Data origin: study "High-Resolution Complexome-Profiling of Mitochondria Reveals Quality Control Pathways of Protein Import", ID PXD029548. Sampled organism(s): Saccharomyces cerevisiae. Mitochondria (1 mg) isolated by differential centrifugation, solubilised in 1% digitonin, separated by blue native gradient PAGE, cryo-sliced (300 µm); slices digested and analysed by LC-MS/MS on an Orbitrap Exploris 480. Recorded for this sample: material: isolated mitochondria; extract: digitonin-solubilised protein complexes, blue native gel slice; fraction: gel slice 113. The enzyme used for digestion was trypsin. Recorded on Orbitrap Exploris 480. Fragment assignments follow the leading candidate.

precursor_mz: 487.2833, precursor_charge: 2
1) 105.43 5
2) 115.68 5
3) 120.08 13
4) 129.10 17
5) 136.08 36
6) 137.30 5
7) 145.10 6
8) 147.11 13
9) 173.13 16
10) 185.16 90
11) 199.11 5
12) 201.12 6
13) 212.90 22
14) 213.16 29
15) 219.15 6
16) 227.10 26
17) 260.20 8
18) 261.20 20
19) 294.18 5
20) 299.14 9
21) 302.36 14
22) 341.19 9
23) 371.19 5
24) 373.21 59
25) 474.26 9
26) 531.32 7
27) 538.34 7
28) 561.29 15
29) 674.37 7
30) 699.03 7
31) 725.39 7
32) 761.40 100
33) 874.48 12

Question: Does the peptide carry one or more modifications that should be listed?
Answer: None.

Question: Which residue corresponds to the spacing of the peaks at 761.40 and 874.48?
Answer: Spacing 113.08 -> leucine or isoleucine (L/I), residue mass 113.08.

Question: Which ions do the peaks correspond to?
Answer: y7 at 761.40 | a2 at 185.16 | y3 at 373.21 | b2 at 213.16 | int. PE at 227.10 | y1-H2O at 129.10 | int. LS-CO at 173.13 | y5 at 561.29 | y1 at 147.11 | y8 at 874.48 | y4 at 474.26 | y6 at 674.37 | int. LS at 201.12 | int. TP at 199.11

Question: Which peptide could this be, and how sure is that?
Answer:
1) VLSLSTPEK [very strong]